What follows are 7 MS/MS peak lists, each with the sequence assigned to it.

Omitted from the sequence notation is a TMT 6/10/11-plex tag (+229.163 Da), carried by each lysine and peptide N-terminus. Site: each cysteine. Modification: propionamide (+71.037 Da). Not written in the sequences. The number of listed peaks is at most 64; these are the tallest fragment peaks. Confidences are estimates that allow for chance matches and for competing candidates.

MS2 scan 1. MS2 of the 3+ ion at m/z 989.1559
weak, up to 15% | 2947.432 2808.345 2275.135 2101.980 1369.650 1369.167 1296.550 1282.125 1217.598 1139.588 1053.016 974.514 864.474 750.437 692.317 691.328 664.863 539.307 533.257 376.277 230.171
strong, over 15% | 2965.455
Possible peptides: {"CESAPGCGVWQRPMIDNPNYK": "90%"}
Identified fragments:
- tag ion, 230.171
- y1, 376.277
- b2, 533.257
- b4, 691.328
- y4, 750.437
- y5, 864.474
- b16, 2101.980
- y17, 2275.135
- prec, 2965.455

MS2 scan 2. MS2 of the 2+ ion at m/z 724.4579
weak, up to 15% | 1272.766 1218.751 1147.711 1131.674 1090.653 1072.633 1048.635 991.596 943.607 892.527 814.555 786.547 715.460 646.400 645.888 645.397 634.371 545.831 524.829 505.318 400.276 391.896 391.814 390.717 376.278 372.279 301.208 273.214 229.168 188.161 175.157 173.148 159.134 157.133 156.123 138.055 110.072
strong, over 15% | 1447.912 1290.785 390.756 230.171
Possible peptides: {"AVGKEEK": "90%"}
Identified fragments:
- tag ion, 230.171
- a1, 273.214
- b1, 301.208
- a2, 372.279
- y1, 376.278
- b2, 400.276
- y2, 505.318
- y5^2, 524.829
- y3, 634.371
- prec-18^2, 715.460
- b4, 814.555
- b5, 943.607
- y5, 1048.635
- b6, 1072.633
- y6, 1147.711
- prec, 1447.912

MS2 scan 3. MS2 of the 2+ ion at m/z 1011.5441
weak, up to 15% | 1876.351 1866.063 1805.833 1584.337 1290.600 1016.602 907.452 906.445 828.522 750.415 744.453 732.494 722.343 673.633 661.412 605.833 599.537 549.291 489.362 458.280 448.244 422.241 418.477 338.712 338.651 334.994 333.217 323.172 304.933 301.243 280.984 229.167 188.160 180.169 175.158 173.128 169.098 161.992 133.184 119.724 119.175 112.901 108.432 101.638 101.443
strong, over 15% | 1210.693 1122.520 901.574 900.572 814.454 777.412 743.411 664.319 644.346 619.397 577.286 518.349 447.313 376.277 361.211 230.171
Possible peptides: {"MSESLETDPAITAAK": "99%"}
Identified fragments:
- internal-PA, 169.098
- tag ion, 230.171
- a1, 333.217
- b1, 361.211
- y1, 376.277
- y2, 447.313
- b2, 448.244
- y3, 518.349
- a3, 549.291
- b3, 577.286
- y4, 619.397
- b4, 664.319
- b5, 777.412
- y7, 900.572
- b6, 906.445
- b8, 1122.520
- b10, 1290.600

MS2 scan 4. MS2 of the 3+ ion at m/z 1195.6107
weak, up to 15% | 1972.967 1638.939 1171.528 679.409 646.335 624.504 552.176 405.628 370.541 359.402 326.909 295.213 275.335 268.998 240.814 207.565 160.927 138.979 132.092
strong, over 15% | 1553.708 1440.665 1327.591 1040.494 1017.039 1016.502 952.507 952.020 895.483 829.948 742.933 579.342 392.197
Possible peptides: {"KQVEVDAQQCMLEILDTAGTEQFTAMR": "90%"}
Identified fragments:
- b6^2, 579.342
- b9^2, 742.933
- b10^2, 829.948
- b11^2, 895.483
- b12^2, 952.020
- y9, 1040.494
- y12, 1327.591
- y13, 1440.665

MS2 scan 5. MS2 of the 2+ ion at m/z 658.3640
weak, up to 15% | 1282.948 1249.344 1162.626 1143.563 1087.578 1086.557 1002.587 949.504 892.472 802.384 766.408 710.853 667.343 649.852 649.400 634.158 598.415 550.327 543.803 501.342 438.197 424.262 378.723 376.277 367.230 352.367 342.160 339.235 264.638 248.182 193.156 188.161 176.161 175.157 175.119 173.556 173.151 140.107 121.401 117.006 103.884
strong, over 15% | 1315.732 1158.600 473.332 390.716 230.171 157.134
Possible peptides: {"HGNEVCK": "90%"}
Identified fragments:
- tag ion, 230.171
- a1, 339.235
- b1, 367.230
- y1, 376.277
- y2, 550.327
- y3, 649.400
- prec-17^2, 649.852
- b4, 667.343
- b5, 766.408
- y5, 892.472
- y6, 949.504
- prec, 1315.732

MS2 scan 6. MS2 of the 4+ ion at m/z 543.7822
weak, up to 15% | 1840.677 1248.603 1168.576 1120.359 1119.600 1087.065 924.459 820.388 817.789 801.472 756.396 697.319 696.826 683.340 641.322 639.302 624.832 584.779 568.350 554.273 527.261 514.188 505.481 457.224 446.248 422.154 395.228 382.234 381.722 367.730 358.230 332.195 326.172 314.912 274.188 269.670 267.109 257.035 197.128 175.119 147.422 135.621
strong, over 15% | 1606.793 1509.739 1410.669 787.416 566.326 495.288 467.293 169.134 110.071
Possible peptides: {"QHAPVEIDEHPCIEVR": "99%"}
Identified fragments:
- Imm-H, 110.071
- internal-PV-28, 169.134
- y1, 175.119
- internal-PV, 197.128
- internal-EH, 267.109
- y2, 274.188
- internal-PVE, 326.172
- b4^2, 332.195
- b1, 358.230
- b5^2, 381.722
- b6^2, 446.248
- a2, 467.293
- b2, 495.288
- y8^2, 527.261
- b3, 566.326
- y9^2, 584.779
- b9^2, 624.832
- y10^2, 641.322
- y11-18^2, 696.826
- y11-17^2, 697.319
- y6, 787.416
- b12-17^2, 820.388
- b8, 1119.600
- y11, 1410.669
- y12, 1509.739
- y13, 1606.793

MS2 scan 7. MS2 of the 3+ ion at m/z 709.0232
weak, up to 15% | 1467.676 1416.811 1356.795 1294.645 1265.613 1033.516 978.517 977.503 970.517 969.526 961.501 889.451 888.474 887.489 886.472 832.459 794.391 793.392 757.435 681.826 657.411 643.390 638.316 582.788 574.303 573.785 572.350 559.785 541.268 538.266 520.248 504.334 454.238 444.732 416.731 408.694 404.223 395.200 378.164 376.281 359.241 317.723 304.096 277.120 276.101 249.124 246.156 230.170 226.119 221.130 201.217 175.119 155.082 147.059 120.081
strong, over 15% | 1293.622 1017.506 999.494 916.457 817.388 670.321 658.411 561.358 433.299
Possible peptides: {"CHEFVTFECPGAGK": "99%"}
Identified fragments:
- Imm-F, 120.081
- internal-PG, 155.082
- internal-TF-28, 221.130
- internal-PGA, 226.119
- tag ion, 230.170
- internal-TF, 249.124
- internal-EC-28, 276.101
- internal-EF, 277.120
- internal-EC, 304.096
- y1, 376.281
- internal-TFE, 378.164
- b1, 404.223
- y6^2, 416.731
- y2, 433.299
- y3, 504.334
- y4, 561.358
- b7-18^2, 573.785
- b7^2, 582.788
- b8-18^2, 638.316
- y5, 658.411
- b3, 670.321
- b4, 817.388
- y6, 832.459
- b5, 916.457
- y7, 961.501
- b6-18, 999.494
- b6, 1017.506
- b8, 1293.622
- b9, 1467.676

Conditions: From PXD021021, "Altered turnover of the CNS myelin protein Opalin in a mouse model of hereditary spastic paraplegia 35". The sample analysed here came from Mus musculus. Digested with trypsin. What were the spectra measured on? LTQ Orbitrap Velos. The software merged each recognised isotope cluster into one peak at charge 1.